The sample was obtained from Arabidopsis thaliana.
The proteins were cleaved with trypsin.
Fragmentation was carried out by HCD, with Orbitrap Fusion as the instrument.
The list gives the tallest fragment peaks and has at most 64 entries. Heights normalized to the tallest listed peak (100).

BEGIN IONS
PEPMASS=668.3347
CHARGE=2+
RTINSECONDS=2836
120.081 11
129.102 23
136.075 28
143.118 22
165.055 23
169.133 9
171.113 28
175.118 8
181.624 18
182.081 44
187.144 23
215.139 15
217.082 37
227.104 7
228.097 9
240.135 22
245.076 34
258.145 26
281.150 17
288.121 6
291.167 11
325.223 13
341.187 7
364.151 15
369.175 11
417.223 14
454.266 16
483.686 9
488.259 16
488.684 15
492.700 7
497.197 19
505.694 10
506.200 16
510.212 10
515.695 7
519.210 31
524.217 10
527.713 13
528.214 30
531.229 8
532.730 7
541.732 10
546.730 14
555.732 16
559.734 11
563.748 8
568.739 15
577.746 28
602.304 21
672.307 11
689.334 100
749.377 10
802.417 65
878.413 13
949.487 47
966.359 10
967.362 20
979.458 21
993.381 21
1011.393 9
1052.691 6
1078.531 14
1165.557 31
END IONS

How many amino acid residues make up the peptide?
Length: 13 residues.

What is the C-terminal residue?
Arginine, R.

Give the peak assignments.
y1 +R = 175.118, y4 +GNA = 417.223, y5 +A = 488.259, y6 +N = 602.304, y7 +S = 689.334, y8 +L = 802.417, y9 +F = 949.487, y10 +E = 1078.531, y11 +S = 1165.557, b2 +VA = 171.113, b3 +S = 258.145, y7-NH3 = 672.307, b3-H2O = 240.135, b4-H2O = 369.175, a2 = 143.118, internal ASE = 288.121, internal SEF = 364.151, immonium F = 120.081

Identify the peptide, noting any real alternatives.
VASEFLSNAGNAR (99%)

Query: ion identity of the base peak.
Assignment for m/z 689.334: y7, i.e. the last 7 residues (SNAGNAR), charge 1+.

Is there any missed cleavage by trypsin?
No.